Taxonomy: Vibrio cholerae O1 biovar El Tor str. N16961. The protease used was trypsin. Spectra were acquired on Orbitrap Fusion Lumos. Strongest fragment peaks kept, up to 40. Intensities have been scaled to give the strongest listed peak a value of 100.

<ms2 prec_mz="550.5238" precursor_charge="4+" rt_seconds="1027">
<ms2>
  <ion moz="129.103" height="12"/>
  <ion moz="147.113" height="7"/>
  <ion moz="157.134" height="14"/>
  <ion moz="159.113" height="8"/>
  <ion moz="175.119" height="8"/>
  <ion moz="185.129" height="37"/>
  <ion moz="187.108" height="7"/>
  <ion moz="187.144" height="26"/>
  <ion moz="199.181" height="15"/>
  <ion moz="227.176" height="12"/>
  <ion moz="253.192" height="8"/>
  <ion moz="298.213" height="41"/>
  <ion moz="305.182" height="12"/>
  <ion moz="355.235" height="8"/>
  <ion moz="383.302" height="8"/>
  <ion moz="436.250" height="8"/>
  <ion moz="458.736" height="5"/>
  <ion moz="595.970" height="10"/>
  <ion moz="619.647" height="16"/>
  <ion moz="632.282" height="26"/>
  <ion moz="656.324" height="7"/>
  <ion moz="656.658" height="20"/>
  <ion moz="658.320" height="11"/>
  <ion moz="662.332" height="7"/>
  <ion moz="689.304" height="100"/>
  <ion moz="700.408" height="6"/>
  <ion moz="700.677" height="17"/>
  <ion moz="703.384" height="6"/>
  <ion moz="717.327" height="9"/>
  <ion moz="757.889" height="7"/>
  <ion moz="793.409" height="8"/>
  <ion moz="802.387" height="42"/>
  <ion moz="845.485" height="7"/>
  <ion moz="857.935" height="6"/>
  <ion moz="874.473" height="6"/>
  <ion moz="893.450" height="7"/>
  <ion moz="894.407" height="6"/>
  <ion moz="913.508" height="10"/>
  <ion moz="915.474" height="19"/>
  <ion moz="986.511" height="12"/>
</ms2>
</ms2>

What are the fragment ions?
- 175.12: y1 +R
- 458.74: y8++
- 658.32: y12++
- 757.89: y14++ +AK
- 793.41: y15++ +A
- 857.94: y16++ +E
- 893.45: y17++ +A
- 595.97: y17+++
- 619.65: y18+++ +A
- 662.33: y19+++ +Q
- 700.68: y20+++ +D
- 187.11: a2

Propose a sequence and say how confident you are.
VDQAAEAAKAAQEEAARANER (confidence 0.99)
Probable co-eluting peptide: IALIGPNGC[+57.0215]GK/2 at m/z 550.30, with y1 147.11, b2 185.13, b3 298.21, y6 632.28, y7 689.30, y8 802.39, y9 915.47, y10 986.51